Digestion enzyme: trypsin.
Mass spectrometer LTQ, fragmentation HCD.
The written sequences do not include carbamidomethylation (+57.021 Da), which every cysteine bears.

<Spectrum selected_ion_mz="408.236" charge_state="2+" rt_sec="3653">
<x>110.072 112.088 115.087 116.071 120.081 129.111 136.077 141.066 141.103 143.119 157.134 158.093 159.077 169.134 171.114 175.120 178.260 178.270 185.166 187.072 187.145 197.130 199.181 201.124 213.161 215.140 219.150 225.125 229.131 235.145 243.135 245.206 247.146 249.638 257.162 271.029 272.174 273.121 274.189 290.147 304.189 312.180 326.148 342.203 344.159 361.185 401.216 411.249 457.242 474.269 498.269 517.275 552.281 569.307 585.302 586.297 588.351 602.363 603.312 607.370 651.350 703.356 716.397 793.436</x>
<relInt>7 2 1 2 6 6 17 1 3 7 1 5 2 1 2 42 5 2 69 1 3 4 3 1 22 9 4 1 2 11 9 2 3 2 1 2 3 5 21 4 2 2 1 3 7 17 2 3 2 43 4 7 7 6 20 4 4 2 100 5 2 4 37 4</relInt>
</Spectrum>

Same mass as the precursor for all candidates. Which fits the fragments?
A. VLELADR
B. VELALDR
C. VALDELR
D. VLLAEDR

Choose A, VLELADR. Compare the matched b and y ions: 8 for A, 5 for B, 3 for C and 5 for D.

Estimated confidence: 0.99
Fragment assignments: 112.088 -> immonium R-NH3 | 158.093 -> y1-NH3+ | 159.077 -> internal AD-CO | 175.120 -> y1+ | 185.166 -> a2+ | 187.072 -> internal AD | 213.161 -> b2+ | 215.140 -> internal LE-CO | 225.125 -> internal LE-H2O | 243.135 -> internal LE | 273.121 -> y2-NH3+ | 290.147 -> y2+ | 342.203 -> b3+ | 344.159 -> y3-NH3+ | 361.185 -> y3+ | 457.242 -> y4-NH3+ | 474.269 -> y4+ | 585.302 -> y5-H2O+ | 603.312 -> y5+ | 716.397 -> y6+